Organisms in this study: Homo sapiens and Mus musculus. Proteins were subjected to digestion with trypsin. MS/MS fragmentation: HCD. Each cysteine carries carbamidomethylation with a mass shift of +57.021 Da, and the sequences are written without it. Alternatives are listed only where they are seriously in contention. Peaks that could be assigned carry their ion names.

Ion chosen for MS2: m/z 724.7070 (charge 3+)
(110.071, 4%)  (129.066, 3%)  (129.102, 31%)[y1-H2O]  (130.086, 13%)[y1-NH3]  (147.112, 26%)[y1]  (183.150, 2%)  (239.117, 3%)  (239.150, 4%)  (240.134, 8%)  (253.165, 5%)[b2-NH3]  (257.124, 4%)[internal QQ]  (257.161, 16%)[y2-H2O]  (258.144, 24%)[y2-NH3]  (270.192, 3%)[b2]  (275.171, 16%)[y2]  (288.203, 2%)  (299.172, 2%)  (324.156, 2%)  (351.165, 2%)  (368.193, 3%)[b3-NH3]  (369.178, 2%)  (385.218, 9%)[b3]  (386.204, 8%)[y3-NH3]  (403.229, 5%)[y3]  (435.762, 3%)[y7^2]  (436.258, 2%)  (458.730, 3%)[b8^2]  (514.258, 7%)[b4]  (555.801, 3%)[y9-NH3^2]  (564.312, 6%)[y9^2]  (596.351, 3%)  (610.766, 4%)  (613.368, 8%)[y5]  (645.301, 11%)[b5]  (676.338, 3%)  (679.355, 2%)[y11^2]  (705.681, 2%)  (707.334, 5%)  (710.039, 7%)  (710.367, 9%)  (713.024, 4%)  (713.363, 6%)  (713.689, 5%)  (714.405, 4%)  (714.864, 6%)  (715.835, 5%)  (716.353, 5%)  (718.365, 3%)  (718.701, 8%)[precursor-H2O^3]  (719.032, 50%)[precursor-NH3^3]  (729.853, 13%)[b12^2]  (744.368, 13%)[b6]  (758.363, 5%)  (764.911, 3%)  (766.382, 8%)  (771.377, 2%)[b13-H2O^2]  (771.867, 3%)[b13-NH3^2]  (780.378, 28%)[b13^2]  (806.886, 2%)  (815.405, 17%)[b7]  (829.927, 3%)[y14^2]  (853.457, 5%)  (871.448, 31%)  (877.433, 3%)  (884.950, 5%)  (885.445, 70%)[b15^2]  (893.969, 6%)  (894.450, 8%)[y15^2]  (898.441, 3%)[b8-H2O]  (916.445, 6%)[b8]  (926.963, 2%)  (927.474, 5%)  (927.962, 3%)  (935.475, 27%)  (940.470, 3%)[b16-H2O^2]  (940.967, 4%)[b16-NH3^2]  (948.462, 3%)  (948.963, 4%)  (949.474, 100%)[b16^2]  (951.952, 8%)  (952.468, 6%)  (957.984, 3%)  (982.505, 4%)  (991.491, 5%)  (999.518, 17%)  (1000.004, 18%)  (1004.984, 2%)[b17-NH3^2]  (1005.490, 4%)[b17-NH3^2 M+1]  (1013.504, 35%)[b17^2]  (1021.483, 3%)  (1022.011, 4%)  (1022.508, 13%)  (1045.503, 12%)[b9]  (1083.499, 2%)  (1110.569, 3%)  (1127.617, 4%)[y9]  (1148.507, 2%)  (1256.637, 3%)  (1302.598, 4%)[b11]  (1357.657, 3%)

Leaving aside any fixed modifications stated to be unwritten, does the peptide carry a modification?
No, there is none to report.

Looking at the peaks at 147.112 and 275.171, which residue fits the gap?
Subtraction gives 128.059, which matches the residue mass of glutamine (Q) (128.059).

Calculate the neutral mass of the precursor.
2171.099 Da, the result of (m/z minus 1.00728) times 3.

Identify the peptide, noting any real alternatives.
IRDEMVATEQERTPLQQK - 99%

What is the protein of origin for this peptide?
Sarcoplasmic/endoplasmic reticulum calcium ATPase 2 (ATP2A2, P16615, Homo sapiens), residues 235 to 252 (other genes whose proteins hold it: 1).

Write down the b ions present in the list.
b2, b3, b4, b5, b6, b7, b8, b9, b11, b12, b13, b15, b16 and b17.

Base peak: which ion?
What appears at m/z 949.474 is b16^2, namely the first 16 residues (IRDEMVATEQERTPLQ), charge 2+.

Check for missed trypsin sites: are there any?
The chain stayed uncut after R2 and R12, which makes 2.